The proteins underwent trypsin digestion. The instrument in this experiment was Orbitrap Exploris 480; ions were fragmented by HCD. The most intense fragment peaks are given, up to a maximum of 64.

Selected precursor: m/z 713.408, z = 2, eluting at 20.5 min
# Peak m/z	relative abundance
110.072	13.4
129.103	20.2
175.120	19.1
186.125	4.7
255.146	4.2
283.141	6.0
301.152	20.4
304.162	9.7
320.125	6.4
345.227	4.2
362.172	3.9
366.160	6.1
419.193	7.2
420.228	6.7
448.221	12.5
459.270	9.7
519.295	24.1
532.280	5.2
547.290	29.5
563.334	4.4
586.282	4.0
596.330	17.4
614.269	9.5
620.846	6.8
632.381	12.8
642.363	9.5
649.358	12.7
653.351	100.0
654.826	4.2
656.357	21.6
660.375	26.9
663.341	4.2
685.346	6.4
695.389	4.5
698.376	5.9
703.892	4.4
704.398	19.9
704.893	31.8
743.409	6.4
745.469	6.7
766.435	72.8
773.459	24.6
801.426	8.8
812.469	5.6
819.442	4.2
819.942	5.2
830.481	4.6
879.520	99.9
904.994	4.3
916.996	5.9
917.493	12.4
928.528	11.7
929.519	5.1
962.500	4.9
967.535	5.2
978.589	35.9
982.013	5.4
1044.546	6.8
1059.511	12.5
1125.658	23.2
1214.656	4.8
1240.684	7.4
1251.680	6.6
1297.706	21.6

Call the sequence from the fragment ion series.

Charge 2+ and m/z 713.408 put the neutral mass of the precursor at 1424.801 Da.

y ladder, starting at 19.018 for water plus a proton, read from the C-terminus:
y1 175.120: +156.102 = R
y3 345.227: +170.107 = possibly A + V, or G + L/I
y4 459.270: +114.043 = N
y5 596.330: +137.060 = H
y6 653.351: +57.021 = G
y7 766.435: +113.084 = L/I
y8 879.520: +113.085 = L/I
y9 978.589: +99.069 = V
y10 1125.658: +147.069 = F
y11 1240.684: +115.026 = D
y12 1297.706: +57.022 = G
Last y -> MH+ (whole peptide): 128.10 = K

b series | from N-terminus | start H+ (1.007):
b2 186.125: +185.118 = possibly G + K
b3 301.152: +115.027 = D
b4 448.221: +147.069 = F
b5 547.290: +99.069 = V
b6 660.375: +113.085 = L/I
b7 773.459: +113.084 = L/I
b8 830.481: +57.022 = G
b9 967.535: +137.054 = H
b? 1251.680: +284.145 = possibly F + H, or Q + R
Last b -> MH+ - H2O (whole peptide): 156.12 = R

Putting the steps together: KGDFVLLGHN[gap 170.107]R. This is not a full sequence. I and L are not distinguished.

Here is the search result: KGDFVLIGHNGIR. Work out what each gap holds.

170.107: GI, 170.106 by calculation
The peptide's calculated mass is 1424.789 Da.

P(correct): 0.99
Assigned peaks: 110.07: imm H; 175.12: y1; 186.13: b2; 283.14: b3-H2O; 301.15: b3; 320.13: internal-GDF; 345.23: y3; 362.17: internal-DFV; 419.19: internal-GDFV; 420.23: a4; 448.22: b4; 459.27: y4; 519.30: a5; 547.29: b5; 563.33: y10++; 596.33: y5; 620.85: y11++; 632.38: a6; 642.36: b6-H2O; 649.36: y12++; 653.35: y6; 660.38: b6; 704.40: prec-H2O++; 704.89: prec-NH3++; 745.47: a7; 766.44: y7; 773.46: b7; 812.47: b8-H2O; 830.48: b8; 879.52: y8; 967.54: b9; 978.59: y9; 1125.66: y10; 1240.68: y11; 1251.68: b12; 1297.71: y12